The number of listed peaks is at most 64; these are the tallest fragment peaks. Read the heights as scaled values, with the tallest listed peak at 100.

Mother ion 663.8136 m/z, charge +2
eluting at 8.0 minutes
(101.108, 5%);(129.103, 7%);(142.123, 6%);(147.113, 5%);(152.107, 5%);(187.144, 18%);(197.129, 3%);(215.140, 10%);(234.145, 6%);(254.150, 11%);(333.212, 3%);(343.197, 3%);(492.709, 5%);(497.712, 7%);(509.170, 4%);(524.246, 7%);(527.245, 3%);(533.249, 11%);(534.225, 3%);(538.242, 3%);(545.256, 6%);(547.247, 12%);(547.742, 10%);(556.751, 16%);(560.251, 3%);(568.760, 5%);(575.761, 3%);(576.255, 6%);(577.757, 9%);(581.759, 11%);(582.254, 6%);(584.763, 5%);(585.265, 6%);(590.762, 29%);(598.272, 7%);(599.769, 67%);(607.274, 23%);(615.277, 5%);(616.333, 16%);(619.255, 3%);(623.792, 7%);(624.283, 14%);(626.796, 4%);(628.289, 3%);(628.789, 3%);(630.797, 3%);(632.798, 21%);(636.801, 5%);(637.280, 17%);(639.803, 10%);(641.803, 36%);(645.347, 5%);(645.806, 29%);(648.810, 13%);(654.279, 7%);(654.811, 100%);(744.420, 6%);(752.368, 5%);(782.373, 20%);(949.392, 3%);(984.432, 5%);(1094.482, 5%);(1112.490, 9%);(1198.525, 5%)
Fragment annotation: 101.108: imm(K), 129.103: y1-H2O, 147.113: y1, 187.144: a2, 197.129: b2-H2O, 215.140: b2, 234.145: y2, 254.150: b3-H2O, 333.212: y3, 343.197: b4, 497.712: b10++, 527.245: b6-H2O, 538.242: b11-H2O++, 545.256: b6, 547.247: b11++, 547.742: y11-H2O++, 556.751: y11++, 581.759: b12-H2O++, 582.254: b12-NH3++, 590.762: b12++, 598.272: y12-H2O++, 607.274: y12++, 654.279: y6, 654.811: parent-H2O++, 782.373: y7, 984.432: y9, 1094.482: y11-H2O, 1112.490: y11
Proposed peptides:
1) LTGASDKPGEVSK and a calcium ion in place of two protons (+37.947 Da), position not fixed by the fragments [90%]
Species: Homo sapiens; Neutral mass: 1325.613 Da

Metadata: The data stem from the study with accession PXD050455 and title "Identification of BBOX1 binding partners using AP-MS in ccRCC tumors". Sampled organism(s): Homo sapiens. Experimental condition: material: cell-derived xenograft tumor; extract: HA-agarose immunoprecipitate, tryptic digest. The protease used was trypsin. Note that the data were acquired on Q Exactive HF with HCD fragmentation.